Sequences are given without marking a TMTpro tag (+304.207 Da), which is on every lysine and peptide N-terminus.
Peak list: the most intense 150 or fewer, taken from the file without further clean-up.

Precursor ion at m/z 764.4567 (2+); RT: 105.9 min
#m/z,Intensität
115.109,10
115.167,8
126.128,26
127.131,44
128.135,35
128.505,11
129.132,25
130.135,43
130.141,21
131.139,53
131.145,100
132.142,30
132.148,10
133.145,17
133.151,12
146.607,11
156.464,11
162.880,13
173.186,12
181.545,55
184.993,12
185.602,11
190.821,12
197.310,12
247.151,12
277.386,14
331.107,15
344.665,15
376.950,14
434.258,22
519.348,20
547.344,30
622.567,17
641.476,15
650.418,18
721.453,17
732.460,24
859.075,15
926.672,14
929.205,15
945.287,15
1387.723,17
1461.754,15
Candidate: EIM(ox)IAAQK - 99%
Modified residues: oxidation on M3
Formula: C55[13C]14H120N12[15N]4O19S
Monoisotopic mass: 1526.8987 Da
Mass error: +0.1 ppm
Intensity explained: 59%
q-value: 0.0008
Neutral mass: 1526.899 Da
Order not shown by the fragments: M3-I4, A6-K8
Annotation: 131.15 reporter ion | 131.14 reporter ion | 127.13 reporter ion | 130.14 reporter ion | 128.14 reporter ion | 132.14 reporter ion | 547.34 b2 | 126.13 reporter ion | 129.13 reporter ion | 732.46 precursor-64^2 | 434.26 b1 | 130.14 reporter ion | 519.35 a2 | 650.42 y3 | 721.45 y4 | 133.15 reporter ion | 133.15 reporter ion | 132.15 reporter ion

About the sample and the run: Sample: Mus musculus. Sample details: strain: Ts65Dn x B6C3F1 offspring; material: cerebral cortex synaptic fraction; extract: Triton-insoluble synaptic fraction. The digest was prepared with trypsin. The instrument was Orbitrap Fusion.